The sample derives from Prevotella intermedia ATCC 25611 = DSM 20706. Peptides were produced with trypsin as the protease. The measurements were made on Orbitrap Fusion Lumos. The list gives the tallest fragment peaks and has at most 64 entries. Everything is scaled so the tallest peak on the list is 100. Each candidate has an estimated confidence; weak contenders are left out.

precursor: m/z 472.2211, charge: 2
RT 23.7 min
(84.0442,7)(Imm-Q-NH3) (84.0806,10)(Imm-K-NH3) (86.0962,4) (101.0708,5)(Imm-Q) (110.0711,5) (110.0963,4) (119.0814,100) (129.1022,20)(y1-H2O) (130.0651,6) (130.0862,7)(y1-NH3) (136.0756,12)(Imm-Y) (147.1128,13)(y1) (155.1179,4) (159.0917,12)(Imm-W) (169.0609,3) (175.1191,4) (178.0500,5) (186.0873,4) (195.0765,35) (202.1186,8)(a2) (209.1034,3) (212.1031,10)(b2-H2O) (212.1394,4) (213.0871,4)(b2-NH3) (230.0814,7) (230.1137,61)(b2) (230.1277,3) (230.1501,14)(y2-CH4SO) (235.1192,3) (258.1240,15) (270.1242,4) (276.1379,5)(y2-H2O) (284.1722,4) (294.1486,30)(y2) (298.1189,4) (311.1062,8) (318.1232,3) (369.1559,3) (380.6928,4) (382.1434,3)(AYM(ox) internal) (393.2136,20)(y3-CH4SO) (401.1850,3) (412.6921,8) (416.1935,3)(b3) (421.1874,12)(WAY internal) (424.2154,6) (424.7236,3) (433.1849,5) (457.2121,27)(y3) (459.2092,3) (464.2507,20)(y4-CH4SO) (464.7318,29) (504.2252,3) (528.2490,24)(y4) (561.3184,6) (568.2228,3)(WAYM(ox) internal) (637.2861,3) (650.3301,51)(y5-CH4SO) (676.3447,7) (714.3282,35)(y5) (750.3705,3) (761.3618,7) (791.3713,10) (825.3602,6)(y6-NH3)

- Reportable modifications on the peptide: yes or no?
  Yes. Reportable: oxidation on M6.

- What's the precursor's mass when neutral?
  942.428 Da, from (m/z − 1.00728) × 2.

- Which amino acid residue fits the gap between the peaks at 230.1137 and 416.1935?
  Observed 186.0798, residue mass 186.0793, matched to tryptophan (W).

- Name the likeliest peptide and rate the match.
  1. TQWAYM(ox)K 0.99

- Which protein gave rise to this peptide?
  Cell envelope biogenesis protein LolA (CTM58_10055, A0A2M8TQ75), residues 84 to 90 (not unique: other genes encoding it, 3).

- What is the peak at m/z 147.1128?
  m/z 147.1128 = y1; the last residue (K), charge 1+.